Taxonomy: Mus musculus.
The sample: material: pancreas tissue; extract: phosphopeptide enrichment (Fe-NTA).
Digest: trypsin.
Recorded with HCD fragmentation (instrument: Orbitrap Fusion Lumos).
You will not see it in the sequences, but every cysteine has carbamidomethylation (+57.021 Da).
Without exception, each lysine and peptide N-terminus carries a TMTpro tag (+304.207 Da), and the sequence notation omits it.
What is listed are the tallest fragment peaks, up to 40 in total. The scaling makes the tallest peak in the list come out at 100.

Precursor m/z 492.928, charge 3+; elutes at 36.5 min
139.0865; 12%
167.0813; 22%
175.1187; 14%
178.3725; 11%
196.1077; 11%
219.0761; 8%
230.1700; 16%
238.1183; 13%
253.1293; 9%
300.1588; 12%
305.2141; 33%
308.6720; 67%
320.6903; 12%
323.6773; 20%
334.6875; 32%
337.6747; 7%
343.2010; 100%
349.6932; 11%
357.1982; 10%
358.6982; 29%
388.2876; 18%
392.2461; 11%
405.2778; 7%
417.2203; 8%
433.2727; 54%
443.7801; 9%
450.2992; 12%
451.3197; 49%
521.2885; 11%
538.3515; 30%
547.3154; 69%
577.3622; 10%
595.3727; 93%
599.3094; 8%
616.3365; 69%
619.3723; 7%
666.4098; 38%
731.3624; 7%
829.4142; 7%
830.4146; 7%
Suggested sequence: QNS(+79.97)PAGSK (0.99)
Formula: C47[13C]14H104N13[15N]4O22P | Intensity explained: 46% | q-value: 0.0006 | From protein: Ataxin-2 (Atxn2, O70305) | Organism: Mus musculus
Labelled peaks:
* 451.3197 = y(1)
* 538.3515 = y(2)
* 595.3727 = y(3)
* 666.4098 = y(4)
* 433.2727 = b(1)
* 547.3154 = b(2)
* 577.3622 = y(3)-H2O
* 616.3365 = b(3)-H3PO4
* 405.2778 = a(1)
* 305.2141 = whole tag